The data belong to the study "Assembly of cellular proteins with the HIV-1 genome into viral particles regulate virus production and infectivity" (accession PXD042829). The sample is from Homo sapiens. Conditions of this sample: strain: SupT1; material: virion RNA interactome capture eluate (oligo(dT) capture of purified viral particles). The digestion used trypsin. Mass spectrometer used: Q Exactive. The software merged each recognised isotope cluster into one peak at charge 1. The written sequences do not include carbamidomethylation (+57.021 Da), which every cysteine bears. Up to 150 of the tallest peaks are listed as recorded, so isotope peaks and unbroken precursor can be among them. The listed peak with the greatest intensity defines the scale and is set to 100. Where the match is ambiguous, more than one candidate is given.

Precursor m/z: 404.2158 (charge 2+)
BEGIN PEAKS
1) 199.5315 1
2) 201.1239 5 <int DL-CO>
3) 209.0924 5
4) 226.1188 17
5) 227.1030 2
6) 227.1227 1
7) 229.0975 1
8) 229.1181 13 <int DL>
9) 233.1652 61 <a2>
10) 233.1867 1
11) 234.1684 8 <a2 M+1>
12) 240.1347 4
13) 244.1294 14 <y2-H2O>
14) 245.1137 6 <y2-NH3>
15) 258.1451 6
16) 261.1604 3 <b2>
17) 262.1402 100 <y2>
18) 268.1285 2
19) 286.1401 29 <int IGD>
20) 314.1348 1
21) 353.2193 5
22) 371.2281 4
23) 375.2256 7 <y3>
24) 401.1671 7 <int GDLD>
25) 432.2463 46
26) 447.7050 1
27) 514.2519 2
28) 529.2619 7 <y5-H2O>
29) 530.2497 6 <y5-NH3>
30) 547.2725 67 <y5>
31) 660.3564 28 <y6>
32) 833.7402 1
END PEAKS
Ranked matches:
1. FIGDLDK, probability 0.95
Mass error: -0.5 ppm; Intensity explained: 79%; Bond coverage: 4 of 6; Precursor neutral mass: 806.417 Da; Termini: one end was not made by the enzyme; Order not fixed by the main ion series: G3-D4, D6-K7